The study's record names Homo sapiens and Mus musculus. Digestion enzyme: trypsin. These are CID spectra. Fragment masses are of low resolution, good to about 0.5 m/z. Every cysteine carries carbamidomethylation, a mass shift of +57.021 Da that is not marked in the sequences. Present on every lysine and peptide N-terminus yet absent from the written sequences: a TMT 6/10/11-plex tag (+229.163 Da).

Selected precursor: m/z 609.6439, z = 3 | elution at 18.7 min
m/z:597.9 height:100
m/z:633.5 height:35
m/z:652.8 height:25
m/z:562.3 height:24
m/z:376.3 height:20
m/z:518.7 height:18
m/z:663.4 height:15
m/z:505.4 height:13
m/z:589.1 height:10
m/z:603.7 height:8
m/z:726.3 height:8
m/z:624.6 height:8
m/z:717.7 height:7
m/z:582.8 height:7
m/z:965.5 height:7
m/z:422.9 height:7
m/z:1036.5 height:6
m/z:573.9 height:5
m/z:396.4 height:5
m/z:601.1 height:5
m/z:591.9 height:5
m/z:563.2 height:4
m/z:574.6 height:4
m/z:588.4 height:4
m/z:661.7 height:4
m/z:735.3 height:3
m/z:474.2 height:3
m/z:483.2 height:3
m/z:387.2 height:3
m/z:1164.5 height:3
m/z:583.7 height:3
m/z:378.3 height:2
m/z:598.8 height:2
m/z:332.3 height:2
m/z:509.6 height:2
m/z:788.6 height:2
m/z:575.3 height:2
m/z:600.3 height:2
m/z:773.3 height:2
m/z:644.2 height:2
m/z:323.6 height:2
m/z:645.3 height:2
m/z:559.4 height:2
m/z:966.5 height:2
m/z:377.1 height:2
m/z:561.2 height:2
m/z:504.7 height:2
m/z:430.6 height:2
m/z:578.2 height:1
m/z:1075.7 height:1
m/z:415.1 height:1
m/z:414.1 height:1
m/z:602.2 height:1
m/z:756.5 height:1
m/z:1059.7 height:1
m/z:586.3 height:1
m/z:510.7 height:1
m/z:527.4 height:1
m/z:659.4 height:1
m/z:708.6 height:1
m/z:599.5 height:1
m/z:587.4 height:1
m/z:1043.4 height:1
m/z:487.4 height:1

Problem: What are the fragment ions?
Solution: y4²⁺ 332.3, y1 376.3, y1 iso1 377.1, y5²⁺ 396.4, b6²⁺ 483.2, y2 505.4, b7²⁺ 518.7, y3 562.3, y3 iso1 563.2, b8-H2O²⁺ 573.9, b8²⁺ 582.8, b3-H2O 588.4, precursor-H2O³⁺ 603.7, b9²⁺ 633.5, b10-H2O²⁺ or y10-H2O²⁺ 652.8, y4 663.4, b4 735.3, b6 965.5, b6 iso1 966.5, b7 1036.5, b8 1164.5

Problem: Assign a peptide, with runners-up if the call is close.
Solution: FQTEDDAQTGEK - secure, 99%

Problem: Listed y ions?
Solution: y1, y2, y3, y4 and y5.

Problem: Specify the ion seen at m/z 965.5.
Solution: The ion b6 gives the peak at m/z 965.5; it corresponds to the first 6 residues (FQTEDD), charge 1+.

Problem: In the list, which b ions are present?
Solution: b4, b6, b7, b8 and b9.